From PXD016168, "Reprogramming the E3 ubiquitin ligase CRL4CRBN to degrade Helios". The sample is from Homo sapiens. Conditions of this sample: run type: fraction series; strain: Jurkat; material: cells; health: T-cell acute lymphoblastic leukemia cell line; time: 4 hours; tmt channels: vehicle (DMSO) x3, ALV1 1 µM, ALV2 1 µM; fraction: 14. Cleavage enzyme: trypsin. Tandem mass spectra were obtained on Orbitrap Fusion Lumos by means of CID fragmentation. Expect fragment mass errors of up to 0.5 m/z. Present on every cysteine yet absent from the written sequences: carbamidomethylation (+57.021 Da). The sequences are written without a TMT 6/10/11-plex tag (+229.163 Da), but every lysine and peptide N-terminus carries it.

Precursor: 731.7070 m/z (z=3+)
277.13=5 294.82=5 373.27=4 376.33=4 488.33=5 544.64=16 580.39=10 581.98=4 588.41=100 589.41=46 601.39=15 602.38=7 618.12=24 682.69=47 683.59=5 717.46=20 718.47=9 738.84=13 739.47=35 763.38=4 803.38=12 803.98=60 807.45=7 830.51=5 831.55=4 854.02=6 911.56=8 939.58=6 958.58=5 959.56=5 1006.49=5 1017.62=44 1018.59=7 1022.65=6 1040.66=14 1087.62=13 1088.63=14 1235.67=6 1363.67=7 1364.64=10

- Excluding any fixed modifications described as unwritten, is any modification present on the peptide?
  No modifications to list.

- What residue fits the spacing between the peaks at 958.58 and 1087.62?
  That is a gap of 129.04, so it matches glutamate (E) (residue mass 129.04).

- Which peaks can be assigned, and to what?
  376.33 is y1; 588.41 is y3; 294.82 is y3²⁺; 717.46 is y4; 830.51 is y5; 959.56 is y6; 1235.67 is y8; 601.39 is b3; 958.58 is b6; 1087.62 is b7; 544.64 is b7²⁺; 618.12 is b8²⁺; 1363.67 is b9; 682.69 is b9²⁺; 738.84 is b10²⁺; 803.38 is b11²⁺; 1088.63 is y7-H2O; 589.41 is y3 M+1; 602.38 is b3 M+1; 718.47 is y4 M+1

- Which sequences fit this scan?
  ELEPEMEFEIEPDK - 99%

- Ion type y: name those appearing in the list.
  y1, y3, y4, y5, y6 and y8.